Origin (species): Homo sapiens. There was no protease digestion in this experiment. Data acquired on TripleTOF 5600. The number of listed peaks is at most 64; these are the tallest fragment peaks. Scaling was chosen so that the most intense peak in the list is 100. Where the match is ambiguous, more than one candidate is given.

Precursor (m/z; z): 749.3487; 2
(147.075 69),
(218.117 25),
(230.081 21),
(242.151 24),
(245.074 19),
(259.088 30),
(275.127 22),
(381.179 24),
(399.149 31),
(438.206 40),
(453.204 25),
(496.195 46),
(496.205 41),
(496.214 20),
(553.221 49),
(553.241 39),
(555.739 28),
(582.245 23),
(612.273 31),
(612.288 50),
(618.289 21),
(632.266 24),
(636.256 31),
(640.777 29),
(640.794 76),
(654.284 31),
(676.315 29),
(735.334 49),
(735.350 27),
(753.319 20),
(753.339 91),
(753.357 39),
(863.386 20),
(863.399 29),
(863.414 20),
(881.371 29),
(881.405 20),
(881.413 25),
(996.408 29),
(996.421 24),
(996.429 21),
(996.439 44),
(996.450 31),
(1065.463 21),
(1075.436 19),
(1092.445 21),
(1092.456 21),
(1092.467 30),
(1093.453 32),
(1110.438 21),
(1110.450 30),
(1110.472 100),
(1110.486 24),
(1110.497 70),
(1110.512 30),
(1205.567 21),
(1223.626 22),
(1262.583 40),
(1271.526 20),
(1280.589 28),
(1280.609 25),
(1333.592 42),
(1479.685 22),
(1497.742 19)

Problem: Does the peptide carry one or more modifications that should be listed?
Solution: None to report.

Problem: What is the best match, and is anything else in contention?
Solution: GPGPEDTVQDNLGAAG (99%)

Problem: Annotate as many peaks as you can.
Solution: y2 (147.075); y3 (218.117); internal LGA (242.151); y4 (275.127); internal PGPE (381.179); internal GPED (399.149); b5 (438.206); internal PGPED (496.205); b6 (553.221); b7-H2O (636.256); b7 (654.284); b8-H2O (735.334); b8 (753.339); b9-H2O (863.386); b9 (881.405); b10 (996.429); b11-H2O (1092.456); b11-NH3 (1093.453); b11 (1110.472); b12-H2O (1205.567); b13-H2O (1262.583); b13 (1280.589); b14-H2O (1333.592)